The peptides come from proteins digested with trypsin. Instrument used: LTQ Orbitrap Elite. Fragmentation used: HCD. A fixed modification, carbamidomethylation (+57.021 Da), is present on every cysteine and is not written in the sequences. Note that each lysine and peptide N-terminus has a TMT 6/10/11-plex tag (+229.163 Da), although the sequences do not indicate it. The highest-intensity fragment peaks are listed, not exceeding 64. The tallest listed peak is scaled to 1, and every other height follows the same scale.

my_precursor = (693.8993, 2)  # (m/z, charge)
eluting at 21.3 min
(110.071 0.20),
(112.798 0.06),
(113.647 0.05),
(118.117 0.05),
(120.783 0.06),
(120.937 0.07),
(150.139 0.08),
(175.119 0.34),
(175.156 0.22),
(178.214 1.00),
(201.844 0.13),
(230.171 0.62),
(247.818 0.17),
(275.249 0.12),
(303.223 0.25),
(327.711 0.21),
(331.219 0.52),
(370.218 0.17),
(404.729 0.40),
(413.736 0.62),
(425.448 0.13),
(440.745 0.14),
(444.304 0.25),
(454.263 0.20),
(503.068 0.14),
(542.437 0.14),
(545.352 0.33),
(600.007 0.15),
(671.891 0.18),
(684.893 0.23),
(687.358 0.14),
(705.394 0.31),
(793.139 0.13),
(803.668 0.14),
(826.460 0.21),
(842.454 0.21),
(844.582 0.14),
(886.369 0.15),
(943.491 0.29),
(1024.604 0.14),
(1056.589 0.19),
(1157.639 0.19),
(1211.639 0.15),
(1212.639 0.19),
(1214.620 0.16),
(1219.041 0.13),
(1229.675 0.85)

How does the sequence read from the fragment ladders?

Charge 2+ and m/z 693.8993 put the neutral mass of the precursor at 1385.784 Da.

We read the y series from the C-terminus, starting from water plus a proton (19.018):
y1 175.119: +156.101 = R
y ion 705.394: +530.275 = a stretch that the mass alone does not identify
y ion 842.454: +137.060 = H
y ion 943.491: +101.037 = T
y ion 1056.589: +113.098 = L/I
Remaining mass between the last y ion and MH+: 330.20 = T with the terminal +229.16

Stepping through the b ions from the N-terminus, beginning from a proton (1.007):
b1 331.219: +330.212 = T with the terminal +229.16
b2 444.304: +113.085 = L/I
b3 545.352: +101.048 = T
b ion 826.460: +281.108 = a stretch that the mass alone does not identify
b ion 1024.604: +198.144 = a gap consistent with V + V
Taking water and the last b ion from MH+ leaves 344.18 = a stretch that the mass alone does not identify

Between the cleavages of b 826.460 and y 705.394, by the precursor mass: 144.06 = maybe G + S; order not shown
Between the cleavages of b 1024.604 and y 175.119, by the precursor mass: 188.08 = maybe G + M, or S + T; order not shown

Combined: TLTH(144.06 Da)(198.144 Da)(188.08 Da)R. These steps give only the mass of each gap. Read L as L or I.

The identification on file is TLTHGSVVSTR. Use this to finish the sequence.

Gap 144.06 -> GS (144.053)
Gap 198.144 -> VV (198.137)
Gap 188.08 -> ST (188.080)
The peptide's calculated mass is 1385.783 Da.

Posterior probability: 99%
Marked peaks: 110.071: Imm-H; 175.119: y1+; 230.171: tag ion; 303.223: a1+; 331.219: b1+; 370.218: b5++; 404.729: b6-H2O++; 413.736: b6++; 444.304: b2+; 454.263: b7-H2O++; 545.352: b3+; 684.893: p-H2O++; 705.394: y7+; 826.460: b6+; 842.454: y8+; 943.491: y9+; 1024.604: b8+; 1056.589: y10+